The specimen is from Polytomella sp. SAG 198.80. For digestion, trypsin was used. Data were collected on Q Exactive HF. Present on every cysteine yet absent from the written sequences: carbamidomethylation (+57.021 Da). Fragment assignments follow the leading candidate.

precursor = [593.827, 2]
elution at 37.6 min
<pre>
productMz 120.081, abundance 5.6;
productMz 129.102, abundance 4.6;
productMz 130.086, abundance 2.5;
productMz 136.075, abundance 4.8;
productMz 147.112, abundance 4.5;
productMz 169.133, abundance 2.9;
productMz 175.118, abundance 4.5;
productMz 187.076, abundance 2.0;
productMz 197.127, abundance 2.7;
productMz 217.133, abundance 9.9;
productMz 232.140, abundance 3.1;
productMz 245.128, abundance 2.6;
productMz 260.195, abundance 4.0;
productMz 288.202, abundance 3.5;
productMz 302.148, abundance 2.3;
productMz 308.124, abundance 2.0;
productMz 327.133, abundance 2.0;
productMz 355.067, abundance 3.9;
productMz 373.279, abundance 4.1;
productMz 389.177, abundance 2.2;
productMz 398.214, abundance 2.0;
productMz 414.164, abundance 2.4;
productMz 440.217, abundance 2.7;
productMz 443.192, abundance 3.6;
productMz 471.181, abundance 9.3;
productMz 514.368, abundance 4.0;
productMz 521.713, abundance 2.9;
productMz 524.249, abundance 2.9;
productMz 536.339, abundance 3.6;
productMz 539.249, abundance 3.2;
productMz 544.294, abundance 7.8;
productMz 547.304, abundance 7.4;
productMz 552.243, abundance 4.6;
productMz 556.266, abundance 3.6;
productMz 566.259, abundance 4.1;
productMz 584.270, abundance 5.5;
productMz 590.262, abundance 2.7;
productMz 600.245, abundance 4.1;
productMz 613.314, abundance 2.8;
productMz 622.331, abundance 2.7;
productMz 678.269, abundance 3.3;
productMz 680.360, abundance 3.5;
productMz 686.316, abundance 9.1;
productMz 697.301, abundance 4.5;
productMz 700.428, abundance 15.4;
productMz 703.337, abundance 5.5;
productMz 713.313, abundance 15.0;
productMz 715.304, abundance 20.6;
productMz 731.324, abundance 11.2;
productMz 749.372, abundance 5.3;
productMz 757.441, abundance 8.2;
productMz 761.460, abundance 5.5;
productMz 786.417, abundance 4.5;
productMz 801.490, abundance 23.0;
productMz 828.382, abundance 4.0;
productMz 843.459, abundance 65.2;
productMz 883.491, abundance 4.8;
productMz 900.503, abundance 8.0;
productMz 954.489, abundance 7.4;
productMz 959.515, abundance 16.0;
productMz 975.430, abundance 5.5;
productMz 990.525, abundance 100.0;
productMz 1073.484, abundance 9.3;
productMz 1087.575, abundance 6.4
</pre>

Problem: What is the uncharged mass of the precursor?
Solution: M = (m/z − 1.00728) × 2 = 1185.639 Da.

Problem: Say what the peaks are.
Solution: 147.11 (y1), 260.20 (y2), 373.28 (y3), 536.34 (y4), 843.46 (y7), 990.53 (y8), 1087.58 (y9), 544.29 (y9^2), 197.13 (b2), 129.10 (y1-H2O), 130.09 (y1-NH3), 169.13 (a2), 217.13 (int PF-CO), 245.13 (int PF), 302.15 (int PFG), 308.12 (int GSY), 327.13 (int YY), 389.18 (int PFGS), 414.16 (int SYY), 440.22 (int YYI), 552.24 (int PFGSY), 715.30 (int PFGSYY), 120.08 (immonium F), 136.08 (immonium Y)

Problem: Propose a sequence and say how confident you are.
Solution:
1. VPFGSYYIIK (99%)

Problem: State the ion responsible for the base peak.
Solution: The peak at m/z 990.525 is assigned to y8, which represents the last 8 residues (FGSYYIIK), charge 1+.

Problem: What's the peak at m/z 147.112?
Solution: The ion y1 gives the peak at m/z 147.112; it corresponds to the last residue (K), charge 1+.